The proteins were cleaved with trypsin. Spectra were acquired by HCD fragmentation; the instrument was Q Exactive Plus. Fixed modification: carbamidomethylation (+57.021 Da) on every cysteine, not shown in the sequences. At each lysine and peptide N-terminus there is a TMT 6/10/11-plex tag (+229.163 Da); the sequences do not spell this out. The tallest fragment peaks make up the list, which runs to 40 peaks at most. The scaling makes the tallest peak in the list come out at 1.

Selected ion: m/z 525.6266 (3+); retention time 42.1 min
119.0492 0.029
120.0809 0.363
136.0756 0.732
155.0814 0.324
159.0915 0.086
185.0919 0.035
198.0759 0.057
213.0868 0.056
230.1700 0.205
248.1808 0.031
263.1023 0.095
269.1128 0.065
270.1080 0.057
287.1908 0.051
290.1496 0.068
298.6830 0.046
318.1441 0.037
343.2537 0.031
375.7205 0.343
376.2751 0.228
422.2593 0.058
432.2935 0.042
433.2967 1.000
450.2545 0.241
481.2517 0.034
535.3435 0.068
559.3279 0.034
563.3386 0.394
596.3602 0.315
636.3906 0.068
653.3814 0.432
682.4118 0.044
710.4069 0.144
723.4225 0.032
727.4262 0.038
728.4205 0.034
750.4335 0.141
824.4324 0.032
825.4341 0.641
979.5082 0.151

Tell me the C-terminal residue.
Residue: lysine (K).

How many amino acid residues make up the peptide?
Length: 10 residues.

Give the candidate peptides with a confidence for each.
GYLFDPGYGK, near certain

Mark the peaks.
y2 433.2967 | imm(Y) 136.0756 | b5 825.4341 | y4 653.3814 | b3 563.3386 | imm(F) 120.0809 | y5^2 375.7205 | internal PG 155.0814 | y3 596.3602 | b2 450.2545 | y1 376.2751 | whole tag 230.1700 | b7 979.5082 | b4 710.4069 | y5 750.4335 | internal FD 263.1023 | a3 535.3435 | a2 422.2593 | internal DPG 270.1080 | internal DP 213.0868 | b1 287.1908 | y3^2 298.6830 | a4 682.4118 | internal PGY 318.1441 | internal DP-CO 185.0919

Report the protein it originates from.
Alanine--glyoxylate aminotransferase family protein (E8L03_19255, A0ABX6NMI2), residues 330 to 339 (not unique: other genes encoding it, 1).

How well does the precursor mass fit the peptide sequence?
Computed m/z 525.6255, giving +2.1 ppm error.

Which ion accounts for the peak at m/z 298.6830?
m/z 298.6830, ion y3^2, the last 3 residues (YGK), charge 2+.

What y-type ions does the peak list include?
y1, y2, y3, y4 and y5.